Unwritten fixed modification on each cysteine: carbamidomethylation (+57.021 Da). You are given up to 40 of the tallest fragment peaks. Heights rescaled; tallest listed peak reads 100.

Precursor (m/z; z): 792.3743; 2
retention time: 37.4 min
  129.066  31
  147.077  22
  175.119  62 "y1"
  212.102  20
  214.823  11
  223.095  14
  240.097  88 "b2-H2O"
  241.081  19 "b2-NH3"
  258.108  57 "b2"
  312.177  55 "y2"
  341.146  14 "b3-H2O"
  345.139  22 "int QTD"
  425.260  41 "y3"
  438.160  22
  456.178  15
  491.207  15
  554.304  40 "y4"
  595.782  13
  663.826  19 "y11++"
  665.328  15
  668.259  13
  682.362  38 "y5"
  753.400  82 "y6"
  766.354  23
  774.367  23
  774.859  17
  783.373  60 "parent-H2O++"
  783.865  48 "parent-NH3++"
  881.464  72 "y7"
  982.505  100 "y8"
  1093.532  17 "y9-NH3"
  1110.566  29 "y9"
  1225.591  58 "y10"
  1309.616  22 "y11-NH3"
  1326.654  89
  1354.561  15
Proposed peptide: EQTDQTQAQELHR
Estimated confidence: 0.99
Error: +0.3 ppm
Backbone bonds with an ion: 11 of 12
Neutral mass: 1582.734 Da

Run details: The study covers Homo sapiens and Mus musculus. enzyme=trypsin. Data acquired on Q Exactive.